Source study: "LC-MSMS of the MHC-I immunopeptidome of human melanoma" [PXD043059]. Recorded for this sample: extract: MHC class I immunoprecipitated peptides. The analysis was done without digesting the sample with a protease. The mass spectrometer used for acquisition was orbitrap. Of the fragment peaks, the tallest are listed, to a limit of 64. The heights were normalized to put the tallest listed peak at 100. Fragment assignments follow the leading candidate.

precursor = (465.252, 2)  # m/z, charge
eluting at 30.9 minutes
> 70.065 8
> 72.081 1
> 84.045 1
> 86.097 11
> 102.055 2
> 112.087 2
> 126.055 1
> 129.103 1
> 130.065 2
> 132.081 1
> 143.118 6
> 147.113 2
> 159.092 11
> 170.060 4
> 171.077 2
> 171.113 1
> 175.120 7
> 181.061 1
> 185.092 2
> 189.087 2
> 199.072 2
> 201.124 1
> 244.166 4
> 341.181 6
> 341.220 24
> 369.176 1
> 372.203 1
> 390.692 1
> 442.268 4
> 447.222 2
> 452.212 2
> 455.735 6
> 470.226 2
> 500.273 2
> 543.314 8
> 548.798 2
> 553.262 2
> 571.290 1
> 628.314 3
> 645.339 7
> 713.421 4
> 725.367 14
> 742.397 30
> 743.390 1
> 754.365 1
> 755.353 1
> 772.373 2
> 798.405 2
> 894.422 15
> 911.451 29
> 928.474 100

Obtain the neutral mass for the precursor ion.
A neutral mass of 928.489 Da follows from (m/z − 1.00728) × 2.

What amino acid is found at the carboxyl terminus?
Lysine (K).

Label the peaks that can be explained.
70.065: imm(P)
84.045: imm(E-H2O)
86.097: imm(L/I)
102.055: a1
129.103: y1-H2O
147.113: y1
189.087: a2
199.072: b2-H2O
244.166: y2
341.220: y3
369.176: b4-H2O
442.268: y4
470.226: b5-H2O
543.314: y5
713.421: y7

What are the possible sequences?
* ESGITTPPK, probability 99%

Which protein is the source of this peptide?
Neurofibromin (NF1, P21359), residues 2560 to 2568.